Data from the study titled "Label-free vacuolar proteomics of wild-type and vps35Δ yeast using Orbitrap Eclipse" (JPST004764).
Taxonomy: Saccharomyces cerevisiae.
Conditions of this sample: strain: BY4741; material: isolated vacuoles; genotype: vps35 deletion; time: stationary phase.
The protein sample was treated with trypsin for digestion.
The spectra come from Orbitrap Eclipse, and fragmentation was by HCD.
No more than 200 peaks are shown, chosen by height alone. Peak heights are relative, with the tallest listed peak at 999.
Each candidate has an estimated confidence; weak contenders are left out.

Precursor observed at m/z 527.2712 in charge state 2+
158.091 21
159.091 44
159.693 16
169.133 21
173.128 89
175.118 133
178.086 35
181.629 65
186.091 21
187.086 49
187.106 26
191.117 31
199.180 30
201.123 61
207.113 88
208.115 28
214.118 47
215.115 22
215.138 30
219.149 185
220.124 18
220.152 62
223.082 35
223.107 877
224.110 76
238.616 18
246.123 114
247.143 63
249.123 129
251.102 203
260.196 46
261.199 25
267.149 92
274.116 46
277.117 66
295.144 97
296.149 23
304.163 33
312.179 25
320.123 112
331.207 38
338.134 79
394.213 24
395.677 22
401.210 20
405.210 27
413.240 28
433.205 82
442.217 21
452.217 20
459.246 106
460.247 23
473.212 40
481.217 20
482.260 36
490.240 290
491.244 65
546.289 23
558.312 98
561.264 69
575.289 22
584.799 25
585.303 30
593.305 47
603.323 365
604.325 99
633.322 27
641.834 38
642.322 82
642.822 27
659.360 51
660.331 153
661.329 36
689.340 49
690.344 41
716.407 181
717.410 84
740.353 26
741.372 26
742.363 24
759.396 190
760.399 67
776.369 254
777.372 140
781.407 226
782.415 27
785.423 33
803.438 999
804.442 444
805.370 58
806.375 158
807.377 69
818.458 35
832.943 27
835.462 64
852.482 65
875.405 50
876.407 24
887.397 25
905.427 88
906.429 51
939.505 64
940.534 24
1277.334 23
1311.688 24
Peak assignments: y1-NH3 158.091 | W immonium 159.091 | internal SL-CO 173.128 | y1 175.118 | internal SL 201.123 | a2 223.107 | a2 isotope 224.110 | b2 251.102 | y2 304.163 | b3-H2O 320.123 | b3 338.134 | b4-H2O 433.205 | y3-NH3 473.212 | y3 490.240 | y3 isotope 491.244 | b5-H2O 546.289 | y4 603.323 | y4 isotope 604.325 | y5 716.407 | y5 isotope 717.410 | y6-H2O 785.423 | y6 803.438 | y6 isotope 804.442
Match: SYSLIWER
How sure: 99%
Competing matches: none in contention
Chemical formula: C49H72N12O14
Error: -1.2 ppm
Intensity explained: 49%
Backbone bonds with an ion: 6 of 7
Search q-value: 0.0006
Protein match: Uncharacterized protein YGR266W (YGR266W, P53326)
Protein positions: 382-389
Residues the ladder does not order: S1-Y2
Likely co-fragmented peptide: FFVVDDVGR, charge 2, m/z 527.27; its peaks: b2 295.144 | y3 331.207 | b3 394.213 | y5 561.264 | y6 660.331 | y7 759.396